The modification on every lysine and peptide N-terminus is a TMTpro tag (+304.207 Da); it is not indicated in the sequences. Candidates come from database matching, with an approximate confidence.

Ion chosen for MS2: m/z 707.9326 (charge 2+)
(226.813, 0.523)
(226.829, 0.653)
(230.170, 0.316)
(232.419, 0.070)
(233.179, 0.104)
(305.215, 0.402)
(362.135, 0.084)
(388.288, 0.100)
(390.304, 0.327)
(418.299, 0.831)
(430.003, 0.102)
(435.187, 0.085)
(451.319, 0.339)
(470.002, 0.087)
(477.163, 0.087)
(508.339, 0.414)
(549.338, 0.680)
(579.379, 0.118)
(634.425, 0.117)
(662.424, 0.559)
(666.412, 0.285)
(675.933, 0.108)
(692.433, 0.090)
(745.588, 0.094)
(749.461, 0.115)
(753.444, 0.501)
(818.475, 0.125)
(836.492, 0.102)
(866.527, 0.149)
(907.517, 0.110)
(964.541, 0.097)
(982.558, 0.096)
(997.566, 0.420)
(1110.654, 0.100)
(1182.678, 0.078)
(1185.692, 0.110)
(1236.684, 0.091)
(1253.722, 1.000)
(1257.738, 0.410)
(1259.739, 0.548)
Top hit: IMISSAGK
Confidence: 99%
Mods: only the fixed ones | Cleavages seen: 7 of 7 | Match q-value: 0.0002 | Protein match: Cell wall surface anchor family protein (Bd0704, Q6MPY4) | Protein's organism: Bdellovibrio bacteriovorus | Stretches of unproven order: none
Labelled peaks: 451.319 y1 | 508.339 y2 | 579.379 y3 | 666.412 y4 | 753.444 y5 | 866.527 y6 | 997.566 y7 | 418.299 b1 | 549.338 b2 | 662.424 b3 | 749.461 b4 | 836.492 b5 | 907.517 b6 | 964.541 b7 | 818.475 b5-H2O | 390.304 a1 | 634.425 a3 | 305.215 tag ion

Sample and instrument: Organism(s): Bdellovibrio bacteriovorus HD100. Conditions of this sample: strain: HD100 and K-12 MG1655; material: cell pellet; genotype: wild type; medium: Ca/HEPES buffer. The digesting enzyme was trypsin. Tandem mass spectra were obtained on Orbitrap Fusion Lumos.